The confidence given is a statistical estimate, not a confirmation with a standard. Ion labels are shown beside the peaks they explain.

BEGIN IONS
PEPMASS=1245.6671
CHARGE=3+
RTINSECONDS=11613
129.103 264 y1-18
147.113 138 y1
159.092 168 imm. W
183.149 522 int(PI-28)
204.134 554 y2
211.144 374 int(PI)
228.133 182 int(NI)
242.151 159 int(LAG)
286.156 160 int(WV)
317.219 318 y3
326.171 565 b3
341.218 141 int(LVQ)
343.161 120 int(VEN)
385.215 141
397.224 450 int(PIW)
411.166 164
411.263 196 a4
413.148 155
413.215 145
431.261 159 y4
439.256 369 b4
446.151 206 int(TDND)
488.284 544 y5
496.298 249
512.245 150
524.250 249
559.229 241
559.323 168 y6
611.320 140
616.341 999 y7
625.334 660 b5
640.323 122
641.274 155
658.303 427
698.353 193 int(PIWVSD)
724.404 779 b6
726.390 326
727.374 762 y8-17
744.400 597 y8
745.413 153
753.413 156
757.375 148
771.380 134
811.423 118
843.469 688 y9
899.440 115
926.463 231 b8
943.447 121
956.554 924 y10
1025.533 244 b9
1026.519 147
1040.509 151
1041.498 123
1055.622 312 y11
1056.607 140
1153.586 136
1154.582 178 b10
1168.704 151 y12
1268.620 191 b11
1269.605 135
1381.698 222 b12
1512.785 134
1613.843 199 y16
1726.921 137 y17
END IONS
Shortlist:
1. LDPIWVSDVENISSILAGVLTDNDLVLVQGAGNIGK [firm]
Theoretical neutral mass: 3733.9778 Da
Precursor error: +0.4 ppm
Intensity explained: 74%
Protein: UDP-N-acetylmuramate--L-alanine ligase (murC, B4F110)
Position in protein: 435-470
Measured neutral mass: 3733.979 Da
Order not fixed by the main ion series: L1-P3, S7-D8, S13-V19, T21-D24

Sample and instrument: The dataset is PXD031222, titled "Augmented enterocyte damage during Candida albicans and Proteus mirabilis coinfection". The study's record names Candida albicans and Proteus mirabilis HI4320. The sample: strain: HI4320; medium: KBM cell culture medium; treatment: none (unconditioned medium); time: 5 h. Peptides were generated by digestion with trypsin. Mass spectrometer: Q Exactive HF.